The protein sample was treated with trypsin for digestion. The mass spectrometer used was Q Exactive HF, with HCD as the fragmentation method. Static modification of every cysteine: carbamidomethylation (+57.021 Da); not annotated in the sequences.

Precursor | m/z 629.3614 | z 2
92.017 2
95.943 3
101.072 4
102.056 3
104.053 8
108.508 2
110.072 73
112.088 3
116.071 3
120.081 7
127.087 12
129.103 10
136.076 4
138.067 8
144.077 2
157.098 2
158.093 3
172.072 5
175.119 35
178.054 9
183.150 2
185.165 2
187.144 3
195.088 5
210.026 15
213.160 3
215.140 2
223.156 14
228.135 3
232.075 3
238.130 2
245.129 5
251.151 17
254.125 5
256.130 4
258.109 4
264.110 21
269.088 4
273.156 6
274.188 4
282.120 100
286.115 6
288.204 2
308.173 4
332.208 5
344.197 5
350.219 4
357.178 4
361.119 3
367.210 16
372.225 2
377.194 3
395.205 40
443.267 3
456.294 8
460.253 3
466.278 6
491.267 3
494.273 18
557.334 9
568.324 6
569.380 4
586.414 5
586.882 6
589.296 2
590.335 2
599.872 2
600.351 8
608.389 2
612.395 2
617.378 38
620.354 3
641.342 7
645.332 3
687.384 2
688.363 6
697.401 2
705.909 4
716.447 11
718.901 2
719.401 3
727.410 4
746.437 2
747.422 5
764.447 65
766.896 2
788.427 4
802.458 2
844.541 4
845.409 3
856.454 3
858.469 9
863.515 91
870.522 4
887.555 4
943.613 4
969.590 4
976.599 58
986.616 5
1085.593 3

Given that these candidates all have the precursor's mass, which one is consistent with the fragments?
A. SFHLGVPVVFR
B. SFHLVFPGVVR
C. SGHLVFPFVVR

C
The b and y ion matches total 4 for A, 2 for B and 11 for C.

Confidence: 99%
Marked peaks:
282.120,b3
863.515,y7
110.072,H immonium
764.447,y6
976.599,y8
395.205,b4
617.378,y5
175.119,y1
264.110,b3-H2O
494.273,b5
251.151,internal HL
367.210,a4
223.156,internal HL-CO
557.334,y9^2+
600.351,y5-NH3
641.342,b6
120.081,F immonium
466.278,a5
195.088,internal GH
344.197,internal VFP
747.422,y6-NH3
254.125,a3
245.129,internal FP
350.219,internal HLV
274.188,y2
308.173,internal GHL
620.354,p-H2O^2+
112.088,R-NH3 immonium
491.267,internal VFPF
213.160,internal LV
158.093,y1-NH3
377.194,b4-H2O
443.267,internal PFVV
185.165,internal LV-CO